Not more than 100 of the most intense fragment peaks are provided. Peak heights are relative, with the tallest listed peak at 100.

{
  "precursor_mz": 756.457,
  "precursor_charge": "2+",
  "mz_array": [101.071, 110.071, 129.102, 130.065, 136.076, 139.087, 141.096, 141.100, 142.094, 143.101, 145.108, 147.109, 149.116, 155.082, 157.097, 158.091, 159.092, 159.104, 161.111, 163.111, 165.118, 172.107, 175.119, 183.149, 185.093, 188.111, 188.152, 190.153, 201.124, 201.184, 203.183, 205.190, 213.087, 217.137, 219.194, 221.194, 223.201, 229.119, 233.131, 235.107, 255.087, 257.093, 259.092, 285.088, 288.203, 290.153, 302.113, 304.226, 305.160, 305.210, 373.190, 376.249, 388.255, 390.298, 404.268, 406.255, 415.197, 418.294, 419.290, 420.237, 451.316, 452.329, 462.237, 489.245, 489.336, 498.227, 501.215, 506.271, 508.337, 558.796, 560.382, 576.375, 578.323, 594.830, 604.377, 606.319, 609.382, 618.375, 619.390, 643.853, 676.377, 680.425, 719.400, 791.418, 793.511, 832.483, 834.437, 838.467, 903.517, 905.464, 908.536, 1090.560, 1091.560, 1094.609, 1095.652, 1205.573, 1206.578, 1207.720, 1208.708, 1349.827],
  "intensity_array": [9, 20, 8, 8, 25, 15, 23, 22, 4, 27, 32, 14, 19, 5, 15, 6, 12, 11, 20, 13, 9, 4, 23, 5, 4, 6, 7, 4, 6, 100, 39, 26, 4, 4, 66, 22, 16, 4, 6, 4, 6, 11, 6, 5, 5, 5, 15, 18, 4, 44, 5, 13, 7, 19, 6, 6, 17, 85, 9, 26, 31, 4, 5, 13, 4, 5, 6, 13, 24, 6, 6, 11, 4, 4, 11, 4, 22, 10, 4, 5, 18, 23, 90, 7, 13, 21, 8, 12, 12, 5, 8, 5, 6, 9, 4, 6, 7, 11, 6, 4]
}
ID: [iTRAQ8plex]-LWDIATGK[iTRAQ8plex] - 99%
Modifications: an iTRAQ 8-plex tag on the N-terminus and an iTRAQ 8-plex tag on K8 | Theoretical neutral mass: 1510.8969 Da | From protein: Guanine nucleotide-binding protein subunit beta-like protein (PTTT1_LOCUS40887, A0A8J9XAI7) | Position in protein: 94-101 | Measured neutral mass: 1510.899 Da | Residues whose order the peaks leave open: none
Peak identities: 719.400 = b3 | 418.294 = b1 | 305.210 = whole tag | 451.316 = y1 | 508.337 = y2 | 680.425 = y4 | 609.382 = y3 | 832.483 = b4 | 390.298 = a1 | 415.197 = int. WDI | 793.511 = y5 | 159.092 = imm W | 903.517 = b5 | 576.375 = a2 | 604.377 = b2 | 1094.609 = y7 | 908.536 = y6 | 388.255 = y5-H2O^2

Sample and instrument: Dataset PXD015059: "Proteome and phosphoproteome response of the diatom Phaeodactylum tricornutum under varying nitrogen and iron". Sample source (organism): Phaeodactylum tricornutum. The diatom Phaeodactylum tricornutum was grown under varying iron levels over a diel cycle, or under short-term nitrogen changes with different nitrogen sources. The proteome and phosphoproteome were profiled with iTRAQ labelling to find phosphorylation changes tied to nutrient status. Conditions of this sample: material: cells. Digest: trypsin. The data come from LTQ Orbitrap Velos.